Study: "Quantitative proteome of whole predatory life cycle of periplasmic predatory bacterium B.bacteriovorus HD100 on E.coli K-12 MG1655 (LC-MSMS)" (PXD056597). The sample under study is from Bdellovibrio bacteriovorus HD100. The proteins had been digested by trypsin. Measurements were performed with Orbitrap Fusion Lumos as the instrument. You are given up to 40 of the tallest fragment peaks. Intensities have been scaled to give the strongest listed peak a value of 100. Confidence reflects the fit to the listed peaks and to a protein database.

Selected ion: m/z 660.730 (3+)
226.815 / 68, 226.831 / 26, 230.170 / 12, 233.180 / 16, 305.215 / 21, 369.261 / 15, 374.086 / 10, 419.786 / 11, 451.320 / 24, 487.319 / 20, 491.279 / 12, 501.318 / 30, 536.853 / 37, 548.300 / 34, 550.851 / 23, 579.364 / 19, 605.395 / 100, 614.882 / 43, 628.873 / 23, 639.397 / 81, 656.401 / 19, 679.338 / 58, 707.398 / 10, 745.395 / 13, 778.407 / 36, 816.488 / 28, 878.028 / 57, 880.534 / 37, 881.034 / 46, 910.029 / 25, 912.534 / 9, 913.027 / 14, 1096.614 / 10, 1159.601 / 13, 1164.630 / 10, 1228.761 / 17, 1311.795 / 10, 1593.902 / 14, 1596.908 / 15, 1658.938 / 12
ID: [TMTpro]-K[TMTpro]TYVGAM[Oxidation]PGK[TMTpro]
Reliability: firm, 99%
Mods: a TMTpro tag on the N-terminus, a TMTpro tag on K1, oxidation on M7 and a TMTpro tag on K10; Molecular formula: C71[13C]21H153N15[15N]6O23S; Theoretical neutral mass: 1979.1696 Da; Share of listed intensity explained: 39%; Backbone bonds with an ion: 8 of 9; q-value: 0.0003; Source protein: Lon protease (lon, Q6MH16); Residues: 394-403; Precursor neutral mass: 1979.168 Da
Ions assigned: whole tag at 305.215; b1++ at 369.261; b2++ at 419.786; y1 at 451.320; b3++ at 501.318; b4++ at 550.851; b5++ at 579.364; y3 at 605.395; b6++ at 614.882; prec-CH4SO+++ at 639.397; y6-CH4SO at 816.488; b6 at 1228.761; b7-CH4SO at 1311.795